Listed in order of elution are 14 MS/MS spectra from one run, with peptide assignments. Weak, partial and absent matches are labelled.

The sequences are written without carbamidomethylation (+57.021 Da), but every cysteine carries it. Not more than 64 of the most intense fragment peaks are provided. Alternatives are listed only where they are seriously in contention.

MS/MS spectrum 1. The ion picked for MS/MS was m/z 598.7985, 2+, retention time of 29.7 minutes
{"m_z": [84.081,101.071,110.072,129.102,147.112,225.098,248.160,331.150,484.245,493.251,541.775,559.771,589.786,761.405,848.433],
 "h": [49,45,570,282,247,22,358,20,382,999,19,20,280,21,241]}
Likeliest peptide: NPHSGEVVETK, confident, 99%
Elemental formula: C50H81N15O19; Explained intensity: 98%; Taxon: Pseudomonas putida; Order taken from the database: G5-E9
Fragment ions:
84.081,imm K-17
110.072,imm H
129.102,y1-18
147.112,y1
225.098,int. HS
248.160,y2
331.150,b3-18
484.245,y9-18^2
493.251,y9^2
541.775,y10^2
589.786,parent-18^2
761.405,y7
848.433,y8

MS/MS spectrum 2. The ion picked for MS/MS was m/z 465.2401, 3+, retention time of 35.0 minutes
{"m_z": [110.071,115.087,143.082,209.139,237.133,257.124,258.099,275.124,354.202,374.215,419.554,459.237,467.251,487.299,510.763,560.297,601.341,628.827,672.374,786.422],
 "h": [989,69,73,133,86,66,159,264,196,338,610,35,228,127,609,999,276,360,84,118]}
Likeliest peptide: HHVSPEGVYRGR, probable, 90%
Elemental formula: C60H92N22O17; Explained intensity: 77%; Taxon: Pseudomonas putida; Order taken from the database: P5-E6, G7-R12
Fragment ions:
110.071,imm H
209.139,int. HV-28
237.133,int. HV
275.124,b2
354.202,y6^2
419.554,y11^3
459.237,parent-18^3
467.251,y8^2
510.763,y9^2
560.297,y10^2
628.827,y11^2
Probably co-isolated: AANANIGAAR (2+), giving b2 143.082, b3 257.124, y4 374.215, y5 487.299, y6 601.341, y7 672.374, y8 786.422

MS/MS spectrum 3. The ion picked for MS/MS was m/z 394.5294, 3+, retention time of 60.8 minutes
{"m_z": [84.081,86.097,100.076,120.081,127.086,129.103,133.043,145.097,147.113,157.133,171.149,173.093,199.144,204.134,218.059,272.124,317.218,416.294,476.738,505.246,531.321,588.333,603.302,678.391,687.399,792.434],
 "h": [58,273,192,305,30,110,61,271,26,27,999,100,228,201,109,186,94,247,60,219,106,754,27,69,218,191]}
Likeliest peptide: ATGCNFDLRK, confident, 99%
Elemental formula: C49H80N16O16S; Explained intensity: 41%; Taxon: Pseudomonas putida; Order taken from the database: A1-T2, L8-R9
Fragment ions:
84.081,imm K-17
86.097,imm L/I
120.081,imm F
129.103,y1-18
133.043,imm C(cam)
145.097,a2
147.113,y1
173.093,b2
416.294,y3
476.738,y7^2
505.246,y8^2
531.321,y4
678.391,y5
792.434,y6

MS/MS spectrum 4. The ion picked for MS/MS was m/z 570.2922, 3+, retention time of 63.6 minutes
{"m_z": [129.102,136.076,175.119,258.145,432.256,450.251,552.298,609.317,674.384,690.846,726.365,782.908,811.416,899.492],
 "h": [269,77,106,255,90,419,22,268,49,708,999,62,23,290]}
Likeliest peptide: SGLAYNASLREDKER, confident, 99%
Elemental formula: C71H117N23O26; Explained intensity: 72%; Taxon: Pseudomonas putida; Order taken from the database: A7-D12, K13-E14
Fragment ions:
136.076,imm Y
175.119,y1
258.145,b3
432.256,y3
552.298,y9^2
609.317,y10^2
690.846,y11^2
726.365,y12^2
782.908,y13^2
811.416,y14^2

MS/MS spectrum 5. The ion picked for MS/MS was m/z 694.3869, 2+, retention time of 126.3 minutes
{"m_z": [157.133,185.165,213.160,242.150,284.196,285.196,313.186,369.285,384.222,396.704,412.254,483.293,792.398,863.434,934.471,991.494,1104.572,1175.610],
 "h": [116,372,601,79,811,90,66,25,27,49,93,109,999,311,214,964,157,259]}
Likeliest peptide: IVAIGAAPAGFSASR, likely, 65% / IVALGAAPAGFSASR, unlikely, 25%
The sequence fits with Ile and with Leu.
Fragment ions (top candidate):
185.165,a2
213.160,b2
242.150,int. AIG
284.196,b3
313.186,int. AIGA
396.704,y8^2
792.398,y8
863.434,y9
934.471,y10
991.494,y11
1104.572,y12
1175.610,y13

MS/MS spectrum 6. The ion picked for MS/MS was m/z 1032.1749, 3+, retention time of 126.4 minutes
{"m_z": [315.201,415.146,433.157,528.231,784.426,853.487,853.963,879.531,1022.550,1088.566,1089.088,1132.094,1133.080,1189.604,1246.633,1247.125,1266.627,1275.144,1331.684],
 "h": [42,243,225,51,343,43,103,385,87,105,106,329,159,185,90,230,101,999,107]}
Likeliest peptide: SDETLGNDSGNAEVARPASAAMAPPIVASPAK, probable, 90%
Elemental formula: C129H212N38O48S; Explained intensity: 79%; Taxon: Pseudomonas putida; Order taken from the database: S1-T4, G10-A23, P24-S29, P30-K32
Fragment ions:
315.201,y3
415.146,b4-18
433.157,b4
528.231,b5-18
879.531,y9
1088.566,y23^2
1132.094,y24^2
1189.604,y25^2
1246.633,y26^2
1247.125,y26^2 isotope
1266.627,y27-17^2
1275.144,y27^2
1331.684,y28^2

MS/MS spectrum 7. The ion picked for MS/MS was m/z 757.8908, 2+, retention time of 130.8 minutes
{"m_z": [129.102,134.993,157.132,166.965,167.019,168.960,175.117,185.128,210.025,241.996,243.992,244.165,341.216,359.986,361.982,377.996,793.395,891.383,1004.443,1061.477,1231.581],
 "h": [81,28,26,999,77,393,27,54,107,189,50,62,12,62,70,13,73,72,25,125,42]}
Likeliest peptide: ALVGLGLSDEQAADR, probable, 90%
Elemental formula: C63H107N19O24; Explained intensity: 15%; Taxon: Pseudomonas putida; Order taken from the database: A1-L2, S8-D14
Fragment ions:
157.132,a2
175.117,y1
185.128,b2
341.216,b4
891.383,y8
1004.443,y9
1061.477,y10
1231.581,y12

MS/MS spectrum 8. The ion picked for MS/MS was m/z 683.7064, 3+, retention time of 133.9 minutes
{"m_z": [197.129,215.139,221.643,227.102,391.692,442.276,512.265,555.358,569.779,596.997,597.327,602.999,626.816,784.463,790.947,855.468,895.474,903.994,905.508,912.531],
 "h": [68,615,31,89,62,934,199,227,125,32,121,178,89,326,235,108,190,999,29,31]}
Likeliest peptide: ELPEAQREALQTQIPLGR, probable, 90%
Elemental formula: C88H149N27O29; Explained intensity: 85%; Taxon: Pseudomonas putida; Order taken from the database: E1-L2, A5-L10, T12-Q13, P15-R18
Fragment ions:
215.139,a2
221.643,y4^2
227.102,int. PE
442.276,y4
555.358,y5
602.999,y16^3
784.463,y7
790.947,y14^2
855.468,y15^2
895.474,y16-17^2
903.994,y16^2
912.531,y8

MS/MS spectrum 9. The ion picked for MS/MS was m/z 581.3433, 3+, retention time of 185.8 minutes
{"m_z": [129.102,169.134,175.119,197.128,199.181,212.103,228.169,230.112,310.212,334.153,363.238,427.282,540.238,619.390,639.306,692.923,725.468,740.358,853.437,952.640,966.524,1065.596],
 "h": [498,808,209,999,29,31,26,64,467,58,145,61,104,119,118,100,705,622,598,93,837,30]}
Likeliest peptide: AGTQFWVVKPALGLVR, probable, 90%
Elemental formula: C83H132N22O19; Explained intensity: 23%; Taxon: Pseudomonas putida; Order taken from the database: A1-T3, W6-V7, P10-V15
Fragment ions:
175.119,y1
212.103,b3-18
230.112,b3
363.238,y7^2
427.282,y8^2
619.390,y11^2
692.923,y12^2
725.468,y7
952.640,y9

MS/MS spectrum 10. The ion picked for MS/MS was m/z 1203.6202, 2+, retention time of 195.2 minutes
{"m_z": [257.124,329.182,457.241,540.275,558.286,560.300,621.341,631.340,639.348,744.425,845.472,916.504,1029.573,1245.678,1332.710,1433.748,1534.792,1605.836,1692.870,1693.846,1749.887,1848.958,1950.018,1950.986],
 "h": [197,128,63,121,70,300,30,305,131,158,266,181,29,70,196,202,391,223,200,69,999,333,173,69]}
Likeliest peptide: TVQQTVGSATTSSELATLAGELNK, confident, 99%
Elemental formula: C100H172N28O40; Explained intensity: 96%; Taxon: Pseudomonas putida; Order taken from the database: T1-Q3, S13-L15, G20-K24
Fragment ions:
257.124,int. QQ
329.182,b3
457.241,b4
540.275,b5-18
558.286,b5
560.300,y5
631.340,y6
639.348,b6-18
744.425,y7
845.472,y8
916.504,y9
1245.678,y12
1332.710,y13
1433.748,y14
1534.792,y15
1605.836,y16
1692.870,y17
1749.887,y18
1848.958,y19
1950.018,y20

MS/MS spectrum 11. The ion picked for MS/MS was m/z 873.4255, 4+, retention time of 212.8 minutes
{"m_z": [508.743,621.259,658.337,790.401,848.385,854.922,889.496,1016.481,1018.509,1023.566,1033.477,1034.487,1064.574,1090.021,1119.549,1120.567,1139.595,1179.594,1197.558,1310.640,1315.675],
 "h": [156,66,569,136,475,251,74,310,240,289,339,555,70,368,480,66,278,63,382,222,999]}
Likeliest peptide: RGEYDLNVSYLIDNQSSQAWSGNMFAQLKR, possible, 60% / none of these, possible, 40%
Fragment ions:
508.743,b9-18^2
621.259,b5
848.385,b7
1016.481,b9-18
1033.477,b18-17^2
1034.487,b9
1064.574,y9
1197.558,b10
1310.640,b11

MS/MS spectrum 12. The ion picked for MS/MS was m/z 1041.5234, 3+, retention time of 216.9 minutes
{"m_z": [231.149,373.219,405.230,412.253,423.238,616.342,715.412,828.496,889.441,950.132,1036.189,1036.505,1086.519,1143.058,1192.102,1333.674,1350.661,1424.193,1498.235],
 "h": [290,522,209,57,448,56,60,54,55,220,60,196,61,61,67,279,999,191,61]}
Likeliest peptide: KFFPGYVLVQMEMNEGTWHLVKDTPR, probable, 90%
Elemental formula: C144H216N36O38S2; Explained intensity: 71%; Taxon: Pseudomonas putida; Order taken from the database: K1-F2, P4-Y6, V7-V9, Q10-H19, K22-D23, T24-R26
Fragment ions:
373.219,y3
405.230,b3-18
423.238,b3
616.342,y5
715.412,y6
828.496,y7
1036.505,y17^2
1192.102,y20^2
1350.661,y23^2
1424.193,y24^2

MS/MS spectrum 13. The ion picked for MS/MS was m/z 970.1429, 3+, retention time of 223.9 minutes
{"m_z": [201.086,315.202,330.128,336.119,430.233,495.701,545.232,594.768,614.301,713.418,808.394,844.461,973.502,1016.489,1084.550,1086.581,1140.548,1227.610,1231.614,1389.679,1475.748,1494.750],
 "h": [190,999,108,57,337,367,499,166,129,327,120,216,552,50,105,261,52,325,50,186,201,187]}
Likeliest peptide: AEEWLNAALETADGPLPDVSESFYKR, possible, 60% / none of these, possible, 40%
Fragment ions:
201.086,b2
330.128,b3
614.301,y10^2
1140.548,y21^2
1494.750,y13

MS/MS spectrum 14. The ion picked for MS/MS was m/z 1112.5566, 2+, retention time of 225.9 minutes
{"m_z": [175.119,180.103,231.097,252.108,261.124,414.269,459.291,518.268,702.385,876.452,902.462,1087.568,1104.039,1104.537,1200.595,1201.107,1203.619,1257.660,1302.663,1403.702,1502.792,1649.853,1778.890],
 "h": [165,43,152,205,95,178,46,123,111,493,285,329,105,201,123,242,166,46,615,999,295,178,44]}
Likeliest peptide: LM[Oxidation]GEQFVTGETIAEALANASR, probable, 90%
Elemental formula: C94H154N26O34S; Explained intensity: 63%; Taxon: Pseudomonas putida; Order taken from the database: L1-M2, G3-Q5, G9-I12, A13-E14, A15-L16, A17-S20
Fragment ions:
175.119,y1
231.097,int. ET
261.124,b2
518.268,y5
702.385,y7
902.462,y9
1104.039,parent-17^2
1104.537,parent-17^2 isotope
1302.663,y13
1403.702,y14
1502.792,y15
1649.853,y16

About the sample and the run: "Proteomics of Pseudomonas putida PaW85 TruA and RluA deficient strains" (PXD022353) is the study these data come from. The sample was sourced from Pseudomonas putida KT2440. Recorded for this sample: strain: PaW85 (KT2440 isogenic); material: whole cells; genotype: rluA deletion; medium: M9 glucose + casamino acids; time: mid-log phase. The protein sample was treated with trypsin for digestion. The experiment used LTQ Orbitrap XL as its mass spectrometer.